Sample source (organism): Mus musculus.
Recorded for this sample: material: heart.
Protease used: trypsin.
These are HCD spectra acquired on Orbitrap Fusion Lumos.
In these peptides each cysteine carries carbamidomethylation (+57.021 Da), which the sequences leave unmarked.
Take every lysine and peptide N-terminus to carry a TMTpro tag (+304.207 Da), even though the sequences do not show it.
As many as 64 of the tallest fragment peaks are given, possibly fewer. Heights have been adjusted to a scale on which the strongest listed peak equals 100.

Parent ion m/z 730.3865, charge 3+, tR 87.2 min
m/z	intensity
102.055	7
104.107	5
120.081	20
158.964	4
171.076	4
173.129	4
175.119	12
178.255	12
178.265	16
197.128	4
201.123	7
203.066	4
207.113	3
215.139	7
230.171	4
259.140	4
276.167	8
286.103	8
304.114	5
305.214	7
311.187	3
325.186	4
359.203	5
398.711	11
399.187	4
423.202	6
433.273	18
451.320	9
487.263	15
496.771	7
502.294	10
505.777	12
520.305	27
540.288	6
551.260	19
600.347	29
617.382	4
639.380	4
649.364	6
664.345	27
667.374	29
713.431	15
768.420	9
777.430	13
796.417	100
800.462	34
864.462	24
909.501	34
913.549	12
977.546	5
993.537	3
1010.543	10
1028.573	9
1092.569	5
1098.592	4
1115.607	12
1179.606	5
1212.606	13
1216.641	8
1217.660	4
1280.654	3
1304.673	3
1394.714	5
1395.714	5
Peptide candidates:
- QSFELTSDLSILQM[Oxidation]TR: 0.99
Calculated mass: 2188.1370 Da | Bond coverage: 15 of 15 | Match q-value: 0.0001 | From protein: Sarcolemmal membrane-associated protein (Slmap, Q3URD3) | Protein positions: 717-732 | Protein's organism: Mus musculus | Precursor neutral mass: 2188.138 Da
Peak labels: y1 = 175.119; y2 = 276.167; y3 = 423.202; y4 = 551.260; y5 = 664.345; y6 = 777.430; y7 = 864.462; y8 = 977.546; y9 = 1092.569; y10 = 1179.606; y11 = 1280.654; b1 = 433.273; b2 = 520.305; b3 = 667.374; b4 = 796.417; b5 = 909.501; b6 = 1010.543; b8 = 1212.606; y2-NH3 = 259.140; y3-CH4SO = 359.203; y4-CH4SO = 487.263; y5-CH4SO = 600.347; y6-CH4SO = 713.431; y7-CH4SO = 800.462; y8-CH4SO = 913.549; y9-CH4SO = 1028.573; y10-CH4SO = 1115.607; b2-H2O = 502.294; b3-H2O = 649.364; b10-H2O = 1394.714; a3 = 639.380; a4 = 768.420; internal-LS-CO = 173.129; internal-LT-H2O = 197.128; internal-LS = 201.123; internal-SD = 203.066; internal-LT = 215.139; internal-TSD-H2O = 286.103; internal-TSD = 304.114; E immonium = 102.055; F immonium = 120.081; cleaved tag = 305.214; b10-H2O M+1 = 1395.714